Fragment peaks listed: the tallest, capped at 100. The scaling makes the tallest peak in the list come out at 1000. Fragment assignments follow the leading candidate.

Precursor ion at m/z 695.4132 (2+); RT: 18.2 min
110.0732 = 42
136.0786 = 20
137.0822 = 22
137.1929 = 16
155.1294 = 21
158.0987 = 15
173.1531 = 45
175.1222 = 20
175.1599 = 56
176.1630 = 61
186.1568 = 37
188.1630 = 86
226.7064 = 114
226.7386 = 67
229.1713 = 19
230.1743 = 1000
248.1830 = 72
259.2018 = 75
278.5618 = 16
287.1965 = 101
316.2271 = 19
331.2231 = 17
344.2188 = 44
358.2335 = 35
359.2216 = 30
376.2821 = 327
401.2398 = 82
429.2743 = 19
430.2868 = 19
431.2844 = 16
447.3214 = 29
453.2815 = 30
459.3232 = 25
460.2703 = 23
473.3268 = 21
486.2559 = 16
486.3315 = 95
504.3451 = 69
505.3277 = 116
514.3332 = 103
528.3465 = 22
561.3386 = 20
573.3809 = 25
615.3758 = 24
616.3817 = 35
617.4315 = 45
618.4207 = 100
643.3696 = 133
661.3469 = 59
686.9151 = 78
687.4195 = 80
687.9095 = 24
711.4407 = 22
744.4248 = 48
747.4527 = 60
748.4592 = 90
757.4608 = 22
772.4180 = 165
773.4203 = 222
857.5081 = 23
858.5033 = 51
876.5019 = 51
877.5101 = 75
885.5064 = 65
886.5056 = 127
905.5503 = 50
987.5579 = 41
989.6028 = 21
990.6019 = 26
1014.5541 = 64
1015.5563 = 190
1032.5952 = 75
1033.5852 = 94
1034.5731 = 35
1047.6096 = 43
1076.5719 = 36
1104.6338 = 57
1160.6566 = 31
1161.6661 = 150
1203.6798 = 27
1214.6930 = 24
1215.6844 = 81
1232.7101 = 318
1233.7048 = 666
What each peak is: 230.17 = tag ion, 376.28 = y1, 772.42 = b6, 643.37 = b5, 505.33 = y2, 514.33 = b4, 287.20 = b1, 618.42 = y3, 486.33 = a4, 401.24 = b3, 687.42 = p-NH3++ 13C, 686.92 = p-NH3++, 259.20 = a1, 885.51 = b7, 1014.55 = b8, 747.45 = y4, 858.50 = y5-H2O, 876.50 = y5, 744.42 = a6, 344.22 = b2, 990.60 = y6 13C, 615.38 = a5, 687.91 = p-NH3++ 13C2, 857.51 = a7, 989.60 = y6, 316.23 = a2
Possible peptides: {"(+229.16)-GGGIEELEK(+229.16)": 0.99}
PTMs: a TMT 6/10/11-plex tag on the N-terminus and a TMT 6/10/11-plex tag on K9
Elemental formula: C55[13C]8H106N12[15N]2O20
Monoisotopic mass: 1388.7917 Da
Precursor mass error: +14.5 ppm
Share of listed intensity explained: 44%
Order taken from the database: none

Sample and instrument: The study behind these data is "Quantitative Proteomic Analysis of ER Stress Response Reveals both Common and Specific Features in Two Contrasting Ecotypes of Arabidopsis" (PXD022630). The sample was sourced from Arabidopsis thaliana. Sample details: material: whole seedlings. Proteins were digested with trypsin. The mass spectrometer used was Q Exactive, with HCD as the fragmentation method.